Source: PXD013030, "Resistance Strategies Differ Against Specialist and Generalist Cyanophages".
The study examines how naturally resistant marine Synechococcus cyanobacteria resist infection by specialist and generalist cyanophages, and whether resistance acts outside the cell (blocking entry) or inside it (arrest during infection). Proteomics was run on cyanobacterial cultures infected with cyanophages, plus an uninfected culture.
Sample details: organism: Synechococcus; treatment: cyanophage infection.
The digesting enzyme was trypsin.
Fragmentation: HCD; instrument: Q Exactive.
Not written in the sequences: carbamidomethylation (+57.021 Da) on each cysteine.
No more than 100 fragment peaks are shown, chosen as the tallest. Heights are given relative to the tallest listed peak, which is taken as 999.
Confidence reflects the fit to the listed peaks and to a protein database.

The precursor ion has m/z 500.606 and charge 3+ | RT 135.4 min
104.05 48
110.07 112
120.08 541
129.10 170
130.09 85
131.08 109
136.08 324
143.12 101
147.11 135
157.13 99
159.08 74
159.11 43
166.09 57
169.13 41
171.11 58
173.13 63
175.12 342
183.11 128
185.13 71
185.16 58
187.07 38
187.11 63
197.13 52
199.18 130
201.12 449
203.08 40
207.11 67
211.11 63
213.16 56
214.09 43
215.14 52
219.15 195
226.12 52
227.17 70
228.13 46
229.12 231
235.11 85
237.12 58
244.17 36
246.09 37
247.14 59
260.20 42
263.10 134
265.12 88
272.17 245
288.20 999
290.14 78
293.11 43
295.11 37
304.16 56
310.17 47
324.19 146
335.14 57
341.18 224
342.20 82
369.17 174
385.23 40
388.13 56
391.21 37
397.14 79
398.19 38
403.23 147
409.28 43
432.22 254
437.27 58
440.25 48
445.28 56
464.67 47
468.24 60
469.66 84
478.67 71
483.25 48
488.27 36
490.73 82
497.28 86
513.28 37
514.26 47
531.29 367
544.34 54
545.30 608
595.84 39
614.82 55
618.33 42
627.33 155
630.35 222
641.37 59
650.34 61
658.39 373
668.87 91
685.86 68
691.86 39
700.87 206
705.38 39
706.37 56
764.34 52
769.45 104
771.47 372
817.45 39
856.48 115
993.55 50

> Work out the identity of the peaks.
* 147.11 = y1
* 260.20 = y2
* 445.28 = y4
* 544.34 = y5
* 769.45 = y7
* 385.23 = y7 2+
* 856.48 = y8
* 993.55 = y9
* 497.28 = y9 2+
* 627.33 = y11 2+
* 700.87 = y12 2+
* 247.14 = b2
* 129.10 = y1-H2O
* 130.09 = y1-NH3
* 488.27 = y9-H2O 2+
* 545.30 = y10-NH3 2+
* 618.33 = y11-H2O 2+
* 668.87 = y12-CH4SO 2+
* 691.86 = y12-H2O 2+
* 219.15 = a2
* 398.19 = int(M(ox)LH)
* 104.05 = imm. M
* 110.07 = imm. H
* 120.08 = imm. F

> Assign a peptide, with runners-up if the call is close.
VFM(ox)LHSPQVANIK [99%]

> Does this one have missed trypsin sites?
None present.